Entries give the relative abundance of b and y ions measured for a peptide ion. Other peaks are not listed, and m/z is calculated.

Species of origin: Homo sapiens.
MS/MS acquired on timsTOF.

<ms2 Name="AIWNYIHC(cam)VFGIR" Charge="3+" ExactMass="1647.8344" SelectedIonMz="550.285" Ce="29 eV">
<mass_to_charge>371.21 492.29 501.27 582.80 591.36 639.82 732.86 751.39 761.40 888.45 1001.53</mass_to_charge>
<h>48 34 100 55 10 64 68 56 55 37 17</h>
<ion>"b3" "y4" "y8++" "y9++" "y5" "y10++" "y11++" "y6" "b6" "y7" "y8"</ion>
</ms2>

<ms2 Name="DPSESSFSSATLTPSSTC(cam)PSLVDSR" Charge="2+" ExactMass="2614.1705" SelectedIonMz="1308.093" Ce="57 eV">
<mass_to_charge>377.18 589.33 750.29 773.42 837.33 924.36 933.45 995.40 1096.44 1209.53 1305.61 1310.57 1406.66 1519.74</mass_to_charge>
<h>96 47 57 80 74 71 60 100 77 26 83 94 17 97</h>
<ion>"y3" "y5" "b7" "y7" "b8" "b9" "y8" "b10" "b11" "b12" "y12" "b13" "y13" "y14"</ion>
</ms2>

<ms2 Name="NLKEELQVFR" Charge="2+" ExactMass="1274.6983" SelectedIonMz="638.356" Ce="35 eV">
<mass_to_charge>322.19 356.23 421.26 485.27 549.31 614.31 662.40 727.40 791.44 920.48 1048.58 1101.59 1161.66</mass_to_charge>
<h>25 47 39 23 41 18 72 25 25 34 100 12 15</h>
<ion>"y2" "b3" "y3" "b4" "y4" "b5" "y5" "b6" "y6" "y7" "y8" "b9" "y9"</ion>
</ms2>

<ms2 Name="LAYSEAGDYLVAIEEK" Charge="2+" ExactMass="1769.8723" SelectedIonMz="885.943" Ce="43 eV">
<mass_to_charge>348.19 405.20 518.28 801.47 964.53 970.42 1079.56 1136.58 1207.62</mass_to_charge>
<h>25 56 35 39 41 33 100 51 60</h>
<ion>"b3" "y3" "y4" "y7" "y8" "b9" "y9" "y10" "y11"</ion>
</ms2>